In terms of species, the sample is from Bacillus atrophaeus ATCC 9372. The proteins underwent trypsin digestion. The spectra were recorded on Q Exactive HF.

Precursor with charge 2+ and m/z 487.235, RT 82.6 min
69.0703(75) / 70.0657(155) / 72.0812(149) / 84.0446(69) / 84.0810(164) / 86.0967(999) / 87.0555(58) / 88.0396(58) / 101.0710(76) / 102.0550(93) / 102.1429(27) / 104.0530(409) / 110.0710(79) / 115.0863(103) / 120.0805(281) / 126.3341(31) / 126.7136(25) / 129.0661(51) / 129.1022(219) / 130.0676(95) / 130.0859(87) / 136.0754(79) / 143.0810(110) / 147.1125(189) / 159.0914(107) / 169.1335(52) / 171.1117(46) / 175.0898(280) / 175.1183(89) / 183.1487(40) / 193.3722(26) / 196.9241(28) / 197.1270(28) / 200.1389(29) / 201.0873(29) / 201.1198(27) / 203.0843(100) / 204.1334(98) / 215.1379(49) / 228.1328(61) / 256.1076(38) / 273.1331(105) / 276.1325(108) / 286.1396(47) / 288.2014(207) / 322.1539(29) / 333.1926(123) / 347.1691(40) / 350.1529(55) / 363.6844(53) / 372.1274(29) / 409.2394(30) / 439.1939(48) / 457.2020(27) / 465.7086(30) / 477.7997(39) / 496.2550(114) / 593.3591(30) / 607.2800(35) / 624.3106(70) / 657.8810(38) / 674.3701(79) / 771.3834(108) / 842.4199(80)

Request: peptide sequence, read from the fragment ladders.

Taking the precursor at m/z 487.235 with its charge of 2+, we get a neutral mass of 972.455 Da.

In the y series, reading runs from the C-terminus and begins at water plus a proton (19.018):
y1 147.1125: +128.0947 = K
y2 333.1926: +186.0801 = W
y3 496.2550: +163.0624 = Y
y4 624.3106: +128.0556 = Q
y5 771.3834: +147.0728 = F
y6 842.4199: +71.0365 = A
Going from the last y ion to the whole peptide (MH+): 131.04 = M

The b-ion series, read from the N-terminus, with a start of 1.007 (one proton):
b2 203.0843: +202.0770 = a gap that could be A + M, or D + S, or T + T
b3 350.1529: +147.0686 = F

Matched to MAFQYWK, 972.453 Da calc.

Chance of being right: 99%
Peak assignments: 104.0530 immonium M, 120.0805 immonium F, 175.0898 a2, 129.1022 y1-H2O, 147.1125 y1, 84.0810 immonium K-NH3, 333.1926 y2, 496.2550 y3, 771.3834 y5, 159.0914 immonium W, 203.0843 b2, 130.0859 y1-NH3, 842.4199 y6, 136.0754 immonium Y, 101.0710 immonium Q, 624.3106 y4, 84.0446 immonium Q-NH3, 350.1529 b3, 439.1939 internal FQY, 347.1691 internal AFQ, 607.2800 y4-NH3, 322.1539 a3